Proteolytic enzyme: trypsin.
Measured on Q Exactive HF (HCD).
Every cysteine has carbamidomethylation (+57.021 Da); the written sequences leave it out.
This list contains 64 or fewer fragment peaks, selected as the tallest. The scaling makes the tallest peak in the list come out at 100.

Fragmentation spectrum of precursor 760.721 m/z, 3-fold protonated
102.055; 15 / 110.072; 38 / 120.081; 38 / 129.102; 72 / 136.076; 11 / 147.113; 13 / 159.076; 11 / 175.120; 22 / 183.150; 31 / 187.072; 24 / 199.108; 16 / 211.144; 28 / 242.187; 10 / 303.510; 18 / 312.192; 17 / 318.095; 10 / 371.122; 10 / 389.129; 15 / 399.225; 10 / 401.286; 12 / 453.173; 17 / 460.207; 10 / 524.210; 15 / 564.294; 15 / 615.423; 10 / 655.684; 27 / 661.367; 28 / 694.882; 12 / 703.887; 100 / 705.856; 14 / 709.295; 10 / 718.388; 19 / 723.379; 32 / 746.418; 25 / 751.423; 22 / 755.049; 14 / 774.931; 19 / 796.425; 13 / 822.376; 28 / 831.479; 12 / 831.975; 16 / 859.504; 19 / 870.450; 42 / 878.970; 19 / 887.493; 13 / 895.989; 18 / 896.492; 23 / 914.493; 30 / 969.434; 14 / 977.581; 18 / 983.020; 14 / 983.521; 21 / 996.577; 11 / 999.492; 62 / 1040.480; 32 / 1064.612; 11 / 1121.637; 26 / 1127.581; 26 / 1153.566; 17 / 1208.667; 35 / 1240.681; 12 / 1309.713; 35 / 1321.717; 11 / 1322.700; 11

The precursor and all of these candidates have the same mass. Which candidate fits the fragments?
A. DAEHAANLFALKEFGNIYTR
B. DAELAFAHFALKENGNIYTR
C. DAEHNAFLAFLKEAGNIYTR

Select A (DAEHAANLFALKEFGNIYTR). Ion types: b and y; matched: 19 for A, 4 for B and 7 for C.

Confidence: 99%
Matched peaks: E immonium = 102.055 | H immonium = 110.072 | F immonium = 120.081 | Y immonium = 136.076 | a2 = 159.076 | y1 = 175.120 | b2 = 187.072 | b4 = 453.173 | b5 = 524.210 | y9^2 = 564.294 | y17^3 = 655.684 | b13^2 = 705.856 | b7 = 709.295 | y6 = 723.379 | precursor-NH3^3 = 755.049 | b8 = 822.376 | y7 = 870.450 | y15^2 = 878.970 | y16^2 = 914.493 | b9 = 969.434 | y17^2 = 983.020 | y17^2 M+1 = 983.521 | y8 = 999.492 | b10 = 1040.480 | y9 = 1127.581 | b11 = 1153.566 | y10 = 1240.681
Looks chimeric with: ADSDVEILNPDLHIATLASGAR, charge 3, m/z 760.06; its peaks: b4 = 389.129 | y8 = 746.418 | y9 = 859.504 | y13 = 1321.717